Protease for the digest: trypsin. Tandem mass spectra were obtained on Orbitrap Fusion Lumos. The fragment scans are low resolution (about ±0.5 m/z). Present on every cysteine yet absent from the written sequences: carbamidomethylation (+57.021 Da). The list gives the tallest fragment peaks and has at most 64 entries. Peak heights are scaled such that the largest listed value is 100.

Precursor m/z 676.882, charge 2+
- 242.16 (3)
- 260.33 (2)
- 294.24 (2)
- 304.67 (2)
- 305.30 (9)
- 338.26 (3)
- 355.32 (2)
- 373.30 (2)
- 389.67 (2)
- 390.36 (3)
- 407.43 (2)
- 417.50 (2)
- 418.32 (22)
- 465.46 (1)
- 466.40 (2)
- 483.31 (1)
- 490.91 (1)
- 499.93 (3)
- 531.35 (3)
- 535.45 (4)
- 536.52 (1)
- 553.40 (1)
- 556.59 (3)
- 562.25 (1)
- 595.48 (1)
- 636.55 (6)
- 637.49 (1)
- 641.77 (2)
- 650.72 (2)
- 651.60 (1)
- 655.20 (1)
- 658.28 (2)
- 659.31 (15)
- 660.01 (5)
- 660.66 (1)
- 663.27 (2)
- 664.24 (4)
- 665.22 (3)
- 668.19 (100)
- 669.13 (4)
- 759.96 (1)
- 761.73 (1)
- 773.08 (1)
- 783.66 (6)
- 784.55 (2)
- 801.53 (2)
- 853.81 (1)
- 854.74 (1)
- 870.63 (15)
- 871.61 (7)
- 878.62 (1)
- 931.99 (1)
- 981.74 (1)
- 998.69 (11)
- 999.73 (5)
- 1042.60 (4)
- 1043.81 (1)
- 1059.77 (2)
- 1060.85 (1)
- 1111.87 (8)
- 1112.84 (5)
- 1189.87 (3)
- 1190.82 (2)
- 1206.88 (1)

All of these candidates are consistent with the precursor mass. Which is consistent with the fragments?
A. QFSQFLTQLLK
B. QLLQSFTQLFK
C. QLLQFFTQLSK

B
b and y ion matches: 4 for A, 15 for B and 10 for C.

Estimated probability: 0.99
Interpreted peaks:
mz,ion
668.19,p-H2O++
870.63,y7
998.69,y8
1111.87,y9
871.61,y7 13C
783.66,y6
636.55,y5
1112.84,y9 13C
999.73,y8 13C
1042.60,b9-NH3
535.45,y4
499.93,y8++
390.36,y3-NH3
338.26,b3-NH3
1189.87,b10-NH3
556.59,y9++
242.16,b2
784.55,y6 13C
466.40,b4-NH3
1190.82,b10-NH3 13C
637.49,y5 13C
536.52,y4 13C